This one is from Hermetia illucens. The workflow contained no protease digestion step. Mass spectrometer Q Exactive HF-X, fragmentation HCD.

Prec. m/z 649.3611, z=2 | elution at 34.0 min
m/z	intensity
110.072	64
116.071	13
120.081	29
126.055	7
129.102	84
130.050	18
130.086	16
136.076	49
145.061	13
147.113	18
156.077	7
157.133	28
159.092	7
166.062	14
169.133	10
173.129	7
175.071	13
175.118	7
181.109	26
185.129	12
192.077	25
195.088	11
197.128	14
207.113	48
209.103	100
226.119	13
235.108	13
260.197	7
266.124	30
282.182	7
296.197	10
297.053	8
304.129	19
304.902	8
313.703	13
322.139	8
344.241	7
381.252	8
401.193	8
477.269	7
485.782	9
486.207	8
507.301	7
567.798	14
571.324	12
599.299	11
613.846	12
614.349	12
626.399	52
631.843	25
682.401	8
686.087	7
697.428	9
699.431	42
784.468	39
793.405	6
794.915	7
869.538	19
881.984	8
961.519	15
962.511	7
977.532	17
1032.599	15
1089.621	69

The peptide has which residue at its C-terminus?
Lysine [K].

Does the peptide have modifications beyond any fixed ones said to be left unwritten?
The answer is no.

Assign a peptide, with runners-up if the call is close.
AHGYGIPIWRK
Confidence: 0.99

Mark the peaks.
* 110.072 = Imm-H
* 129.102 = y1-H2O
* 130.086 = y1-NH3
* 136.076 = Imm-Y
* 147.113 = y1
* 159.092 = Imm-W
* 181.109 = a2
* 195.088 = internal HG
* 209.103 = b2
* 266.124 = b3
* 381.252 = internal GIPI
* 486.207 = b5
* 567.798 = b10-NH3^2
* 599.299 = b6
* 613.846 = y10^2
* 614.349 = y10^2 isotope
* 682.401 = y5-NH3
* 699.431 = y5
* 869.538 = y7
* 1032.599 = y8
* 1089.621 = y9